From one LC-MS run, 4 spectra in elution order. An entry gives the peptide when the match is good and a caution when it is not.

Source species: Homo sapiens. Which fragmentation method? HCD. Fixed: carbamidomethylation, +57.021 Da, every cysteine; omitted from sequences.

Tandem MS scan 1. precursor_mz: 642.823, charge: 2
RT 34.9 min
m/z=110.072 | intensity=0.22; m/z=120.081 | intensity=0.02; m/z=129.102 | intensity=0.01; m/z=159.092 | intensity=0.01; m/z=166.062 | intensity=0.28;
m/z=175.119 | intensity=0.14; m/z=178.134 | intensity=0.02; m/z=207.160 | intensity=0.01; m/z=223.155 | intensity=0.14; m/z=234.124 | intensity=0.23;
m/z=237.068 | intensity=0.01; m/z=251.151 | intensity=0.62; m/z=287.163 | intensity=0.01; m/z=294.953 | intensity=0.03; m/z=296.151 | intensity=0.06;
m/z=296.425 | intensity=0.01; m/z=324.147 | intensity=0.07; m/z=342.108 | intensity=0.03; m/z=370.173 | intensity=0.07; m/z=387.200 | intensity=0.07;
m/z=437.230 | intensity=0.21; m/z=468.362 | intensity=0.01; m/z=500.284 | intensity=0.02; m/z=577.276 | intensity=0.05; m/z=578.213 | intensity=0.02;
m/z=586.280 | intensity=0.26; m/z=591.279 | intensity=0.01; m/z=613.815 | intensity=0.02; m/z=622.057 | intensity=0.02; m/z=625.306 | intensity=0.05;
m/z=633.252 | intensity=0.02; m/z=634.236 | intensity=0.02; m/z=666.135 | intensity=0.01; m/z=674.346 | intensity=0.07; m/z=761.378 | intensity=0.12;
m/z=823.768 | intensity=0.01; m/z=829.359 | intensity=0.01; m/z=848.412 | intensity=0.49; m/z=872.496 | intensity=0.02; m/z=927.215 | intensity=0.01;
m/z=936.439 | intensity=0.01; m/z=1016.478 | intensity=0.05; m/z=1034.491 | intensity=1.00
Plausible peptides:
- IHWSSSSLPDR | almost certain
Chemical formula: C56H85N17O18
Calculated mass: 1283.6258 Da
Backbone bonds with an ion: 8 of 10
Neutral mass: 1283.631 Da
Assigned peaks: 175.119 [y(1)], 387.200 [y(3)], 500.284 [y(4)], 674.346 [y(6)], 761.378 [y(7)], 848.412 [y(8)], 1034.491 [y(9)], 586.280 [y(10)++], 251.151 [b(2)], 437.230 [b(3)], 370.173 [y(3)-NH3], 1016.478 [y(9)-H2O], 577.276 [y(10)-H2O++], 223.155 [a(2)], 296.151 [int. HW-CO], 324.147 [int. HW], 110.072 [H immonium], 159.092 [W immonium]

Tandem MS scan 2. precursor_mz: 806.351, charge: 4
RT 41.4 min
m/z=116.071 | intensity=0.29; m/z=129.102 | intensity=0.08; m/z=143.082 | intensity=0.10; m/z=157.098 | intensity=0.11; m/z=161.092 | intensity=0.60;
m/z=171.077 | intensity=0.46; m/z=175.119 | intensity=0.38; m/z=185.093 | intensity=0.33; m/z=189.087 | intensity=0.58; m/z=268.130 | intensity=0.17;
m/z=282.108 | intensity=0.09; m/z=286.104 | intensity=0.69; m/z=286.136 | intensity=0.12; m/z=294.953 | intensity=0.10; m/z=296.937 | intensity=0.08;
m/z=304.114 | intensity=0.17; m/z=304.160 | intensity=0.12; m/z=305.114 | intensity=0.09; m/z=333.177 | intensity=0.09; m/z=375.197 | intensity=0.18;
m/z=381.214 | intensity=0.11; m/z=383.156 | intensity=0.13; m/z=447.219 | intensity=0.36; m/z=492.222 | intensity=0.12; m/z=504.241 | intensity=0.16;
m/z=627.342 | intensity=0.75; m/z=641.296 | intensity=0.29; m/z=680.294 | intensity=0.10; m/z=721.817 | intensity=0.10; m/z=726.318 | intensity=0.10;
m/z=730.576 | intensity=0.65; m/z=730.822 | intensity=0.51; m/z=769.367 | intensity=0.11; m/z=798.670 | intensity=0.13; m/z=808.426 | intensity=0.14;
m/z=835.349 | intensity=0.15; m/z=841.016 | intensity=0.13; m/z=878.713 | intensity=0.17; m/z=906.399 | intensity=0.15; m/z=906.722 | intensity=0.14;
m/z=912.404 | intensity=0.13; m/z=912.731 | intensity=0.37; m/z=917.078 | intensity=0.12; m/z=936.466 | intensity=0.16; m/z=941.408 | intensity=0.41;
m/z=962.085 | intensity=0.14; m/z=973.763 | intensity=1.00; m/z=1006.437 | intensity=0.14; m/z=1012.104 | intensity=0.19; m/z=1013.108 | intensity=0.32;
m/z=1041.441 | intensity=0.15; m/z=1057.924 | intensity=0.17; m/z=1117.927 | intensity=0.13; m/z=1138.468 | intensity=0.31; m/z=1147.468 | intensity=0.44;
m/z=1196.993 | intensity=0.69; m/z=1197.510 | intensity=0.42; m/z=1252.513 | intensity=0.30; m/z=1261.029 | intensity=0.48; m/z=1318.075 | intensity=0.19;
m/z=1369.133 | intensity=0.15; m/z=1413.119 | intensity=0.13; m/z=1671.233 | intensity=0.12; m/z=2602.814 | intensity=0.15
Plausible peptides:
- TSDPSTLQVEMFCQREAERCTGASWQ(deam)F | about even
- TSDPSTLQVEMFCQ(deam)REAERCTGASWQF | less likely
The site of the modification is ambiguous.
Neutral mass: 3221.375 Da
Assigned peaks for the leading candidate: 721.817 [y(12)++], 1147.468 [y(18)++], 1196.993 [y(19)++], 1261.029 [y(20)++], 841.016 [y(20)+++], 878.713 [y(21)+++], 912.404 [y(22)+++], 941.408 [y(23)+++], 973.763 [y(24)+++], 730.576 [y(24)++++], 1012.104 [y(25)+++], 189.087 [b(2)], 304.114 [b(3)], 1138.468 [y(18)-H2O++], 1252.513 [y(20)-NH3++], 171.077 [b(2)-H2O], 286.104 [b(3)-H2O], 383.156 [b(4)-H2O], 161.092 [a(2)], 157.098 [int. PS-CO], 185.093 [int. PS], 286.136 [int. PST], 730.822 [y(24)++++ M+1], 912.731 [y(22)+++ M+1]

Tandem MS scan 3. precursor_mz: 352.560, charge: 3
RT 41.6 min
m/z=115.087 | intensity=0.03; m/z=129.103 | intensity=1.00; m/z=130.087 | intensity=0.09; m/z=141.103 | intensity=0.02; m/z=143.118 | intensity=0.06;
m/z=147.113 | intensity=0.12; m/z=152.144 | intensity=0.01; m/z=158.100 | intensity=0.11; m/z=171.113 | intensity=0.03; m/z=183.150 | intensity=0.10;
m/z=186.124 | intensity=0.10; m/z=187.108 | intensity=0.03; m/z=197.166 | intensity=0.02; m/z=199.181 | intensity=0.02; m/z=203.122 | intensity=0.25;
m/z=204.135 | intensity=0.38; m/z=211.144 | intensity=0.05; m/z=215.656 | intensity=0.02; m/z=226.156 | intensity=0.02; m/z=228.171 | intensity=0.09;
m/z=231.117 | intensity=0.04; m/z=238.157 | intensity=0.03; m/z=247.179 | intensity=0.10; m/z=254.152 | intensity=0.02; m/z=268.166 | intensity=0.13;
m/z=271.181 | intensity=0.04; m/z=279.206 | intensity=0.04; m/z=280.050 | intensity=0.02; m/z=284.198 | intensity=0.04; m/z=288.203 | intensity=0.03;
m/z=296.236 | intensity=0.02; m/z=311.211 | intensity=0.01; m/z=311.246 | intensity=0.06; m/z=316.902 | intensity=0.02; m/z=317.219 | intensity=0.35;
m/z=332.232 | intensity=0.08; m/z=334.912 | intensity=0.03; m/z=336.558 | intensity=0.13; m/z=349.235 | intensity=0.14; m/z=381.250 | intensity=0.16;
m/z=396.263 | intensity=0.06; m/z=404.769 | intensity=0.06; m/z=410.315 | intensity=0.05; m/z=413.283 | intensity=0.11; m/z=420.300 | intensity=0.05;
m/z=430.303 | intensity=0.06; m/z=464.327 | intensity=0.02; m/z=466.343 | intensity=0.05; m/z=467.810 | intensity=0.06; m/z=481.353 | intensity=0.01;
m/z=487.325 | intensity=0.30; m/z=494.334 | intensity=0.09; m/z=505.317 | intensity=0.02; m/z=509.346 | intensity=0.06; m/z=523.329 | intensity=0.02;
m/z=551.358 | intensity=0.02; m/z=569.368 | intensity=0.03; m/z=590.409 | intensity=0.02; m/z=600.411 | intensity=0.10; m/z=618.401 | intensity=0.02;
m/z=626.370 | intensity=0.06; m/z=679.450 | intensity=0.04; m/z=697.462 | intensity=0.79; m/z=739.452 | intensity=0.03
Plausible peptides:
- MVKPLGLLGK | almost certain
Chemical formula: C49H90N12O11S
Calculated mass: 1054.6573 Da
Backbone bonds with an ion: 8 of 9
Neutral mass: 1054.658 Da
Assigned peaks: 147.113 [y(1)], 204.135 [y(2)], 317.219 [y(3)], 430.303 [y(4)], 215.656 [y(4)++], 487.325 [y(5)], 600.411 [y(6)], 697.462 [y(7)], 349.235 [y(7)++], 413.283 [y(8)++], 231.117 [b(2)], 626.370 [b(6)], 739.452 [b(7)], 129.103 [y(1)-H2O], 130.087 [y(1)-NH3], 186.124 [y(2)-H2O], 187.108 [y(2)-NH3], 404.769 [y(8)-NH3++], 203.122 [a(2)], 143.118 [int. LG-CO], 171.113 [int. LG], 183.150 [int. PL-CO], 211.144 [int. PL], 226.156 [int. KP], 228.171 [int. VK], 268.166 [int. PLG], 284.198 [int. LGL], 381.250 [int. PLGL], 396.263 [int. KPLG], 494.334 [int. PLGLL], 551.358 [int. PLGLLG]

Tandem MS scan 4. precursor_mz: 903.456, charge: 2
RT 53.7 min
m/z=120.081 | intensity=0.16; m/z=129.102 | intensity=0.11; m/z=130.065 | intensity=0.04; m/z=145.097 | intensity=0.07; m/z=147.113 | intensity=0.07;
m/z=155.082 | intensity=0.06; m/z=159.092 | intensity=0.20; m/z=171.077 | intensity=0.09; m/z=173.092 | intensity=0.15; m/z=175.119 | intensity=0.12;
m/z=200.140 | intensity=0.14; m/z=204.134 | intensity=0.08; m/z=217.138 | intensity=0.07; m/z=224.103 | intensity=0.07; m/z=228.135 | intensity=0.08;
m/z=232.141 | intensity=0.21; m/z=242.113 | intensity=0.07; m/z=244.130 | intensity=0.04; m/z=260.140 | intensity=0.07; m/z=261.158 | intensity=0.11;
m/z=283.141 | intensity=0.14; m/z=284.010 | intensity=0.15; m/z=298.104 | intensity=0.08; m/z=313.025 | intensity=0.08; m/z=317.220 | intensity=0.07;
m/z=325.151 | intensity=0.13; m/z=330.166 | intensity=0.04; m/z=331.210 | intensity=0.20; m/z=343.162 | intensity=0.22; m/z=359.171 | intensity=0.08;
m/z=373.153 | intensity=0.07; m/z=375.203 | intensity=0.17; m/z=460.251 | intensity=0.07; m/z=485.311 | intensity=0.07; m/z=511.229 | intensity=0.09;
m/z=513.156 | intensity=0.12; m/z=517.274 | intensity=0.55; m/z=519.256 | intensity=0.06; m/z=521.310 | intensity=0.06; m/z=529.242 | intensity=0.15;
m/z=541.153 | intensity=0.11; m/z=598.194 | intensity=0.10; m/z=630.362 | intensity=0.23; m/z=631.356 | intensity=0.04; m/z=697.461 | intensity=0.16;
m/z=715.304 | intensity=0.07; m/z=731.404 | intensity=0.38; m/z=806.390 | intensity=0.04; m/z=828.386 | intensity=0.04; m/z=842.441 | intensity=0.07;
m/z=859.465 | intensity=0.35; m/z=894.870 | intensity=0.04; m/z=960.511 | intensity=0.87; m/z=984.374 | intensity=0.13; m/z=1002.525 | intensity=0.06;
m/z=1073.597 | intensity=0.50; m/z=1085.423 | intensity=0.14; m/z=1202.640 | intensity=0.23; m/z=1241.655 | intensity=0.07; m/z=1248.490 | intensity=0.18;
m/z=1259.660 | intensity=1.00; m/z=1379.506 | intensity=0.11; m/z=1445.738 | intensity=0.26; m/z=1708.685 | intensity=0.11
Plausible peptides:
- ATSTWGELTQTLGEVGR | almost certain
Chemical formula: C77H124N22O28
Calculated mass: 1804.8955 Da
Backbone bonds with an ion: 14 of 16
Neutral mass: 1804.897 Da
Assigned peaks: 175.119 [y(1)], 232.141 [y(2)], 331.210 [y(3)], 460.251 [y(4)], 517.274 [y(5)], 630.362 [y(6)], 731.404 [y(7)], 859.465 [y(8)], 960.511 [y(9)], 1073.597 [y(10)], 1202.640 [y(11)], 1259.660 [y(12)], 1445.738 [y(13)], 173.092 [b(2)], 842.441 [y(8)-NH3], 1241.655 [y(12)-H2O], 155.082 [b(2)-H2O], 242.113 [b(3)-H2O], 343.162 [b(4)-H2O], 529.242 [b(5)-H2O], 715.304 [b(7)-H2O], 828.386 [b(8)-H2O], 145.097 [a(2)], 373.153 [int. WGE], 159.092 [W immonium]